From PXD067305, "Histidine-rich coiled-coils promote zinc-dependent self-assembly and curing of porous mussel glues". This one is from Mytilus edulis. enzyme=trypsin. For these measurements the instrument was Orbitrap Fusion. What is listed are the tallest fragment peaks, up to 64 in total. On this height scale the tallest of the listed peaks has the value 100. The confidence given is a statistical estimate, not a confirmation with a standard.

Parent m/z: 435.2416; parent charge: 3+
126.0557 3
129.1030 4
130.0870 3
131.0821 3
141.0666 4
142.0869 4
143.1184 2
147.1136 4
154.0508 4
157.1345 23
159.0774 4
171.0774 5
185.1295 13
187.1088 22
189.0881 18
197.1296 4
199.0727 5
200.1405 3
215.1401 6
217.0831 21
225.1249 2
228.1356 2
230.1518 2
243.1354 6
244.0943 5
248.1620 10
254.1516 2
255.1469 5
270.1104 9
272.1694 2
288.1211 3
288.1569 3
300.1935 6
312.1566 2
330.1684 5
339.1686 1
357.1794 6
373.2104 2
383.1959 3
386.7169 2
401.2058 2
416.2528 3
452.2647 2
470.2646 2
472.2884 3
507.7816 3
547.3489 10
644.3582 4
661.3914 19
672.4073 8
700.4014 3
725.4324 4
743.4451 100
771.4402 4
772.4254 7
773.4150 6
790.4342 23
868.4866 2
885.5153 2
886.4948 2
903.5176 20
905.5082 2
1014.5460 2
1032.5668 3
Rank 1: LASELENLK[+58.0055]TK - 75%
Observed mass: 1302.703 Da
Annotation: 129.1030 = y1-H2O; 130.0870 = y1-NH3; 147.1136 = y1; 157.1345 = a2; 185.1295 = b2; 230.1518 = y2-H2O; 248.1620 = y2; 254.1516 = b3-H2O; 270.1104 = internal-ASE-H2O; 288.1211 = internal-ASE; 312.1566 = internal-SEL-H2O; 330.1684 = internal-SEL; 339.1686 = internal-LEN-H2O; 357.1794 = internal-LEN; 373.2104 = a4; 383.1959 = b4-H2O; 386.7169 = y6-H2O++; 401.2058 = b4; 416.2528 = y3-H2O; 452.2647 = y7++; 470.2646 = internal-LENL; 507.7816 = y8-H2O++; 547.3489 = y4; 661.3914 = y5; 772.4254 = y6-H2O; 773.4150 = y6-NH3; 790.4342 = y6; 885.5153 = y7-H2O; 886.4948 = y7-NH3; 903.5176 = y7; 1014.5460 = y8-H2O; 1032.5668 = y8